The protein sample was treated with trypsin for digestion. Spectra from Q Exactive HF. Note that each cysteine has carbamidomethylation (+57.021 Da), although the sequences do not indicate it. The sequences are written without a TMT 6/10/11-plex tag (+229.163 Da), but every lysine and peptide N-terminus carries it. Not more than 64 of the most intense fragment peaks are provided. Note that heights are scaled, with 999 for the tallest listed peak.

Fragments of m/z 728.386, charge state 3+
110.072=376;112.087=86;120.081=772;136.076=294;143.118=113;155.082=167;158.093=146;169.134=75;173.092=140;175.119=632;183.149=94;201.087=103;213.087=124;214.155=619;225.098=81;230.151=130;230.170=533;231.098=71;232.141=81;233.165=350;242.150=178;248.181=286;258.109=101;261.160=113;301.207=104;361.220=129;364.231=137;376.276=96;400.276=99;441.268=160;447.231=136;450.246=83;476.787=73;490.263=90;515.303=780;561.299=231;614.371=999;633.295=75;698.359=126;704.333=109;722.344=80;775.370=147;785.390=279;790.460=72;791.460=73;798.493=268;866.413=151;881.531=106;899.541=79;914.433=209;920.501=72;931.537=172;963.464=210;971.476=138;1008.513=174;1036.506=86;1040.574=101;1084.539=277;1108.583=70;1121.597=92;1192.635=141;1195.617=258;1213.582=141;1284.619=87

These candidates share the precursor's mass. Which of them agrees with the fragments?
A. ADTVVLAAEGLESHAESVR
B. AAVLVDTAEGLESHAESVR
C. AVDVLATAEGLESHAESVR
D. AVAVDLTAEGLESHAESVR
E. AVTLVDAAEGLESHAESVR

Which one? C, AVDVLATAEGLESHAESVR. Matched b and y ion counts: 12 for A, 13 for B, 16 for C, 14 for D and 13 for E.

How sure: near certain
Interpreted peaks: y1 +R (175.119) | y3 +SV (361.220) | y4 +E (490.263) | y5 +A (561.299) | y6 +H (698.359) | y7 +S (785.390) | y8 +E (914.433) | y10 +GL (1084.539) | y11 +E (1213.582) | y12 +A (1284.619) | b1 +A (301.207) | b2 +V (400.276) | b3 +D (515.303) | b4 +V (614.371) | b6 +LA (798.493) | b7 +T (899.541) | y1-NH3 (158.093) | b7-H2O (881.531) | AT-H2O internal (155.082) | AT internal (173.092) | AE internal (201.087) | SH internal (225.098) | AEG internal (258.109) | imm(H) (110.072) | imm(R-NH3) (112.087) | intact tag (230.170)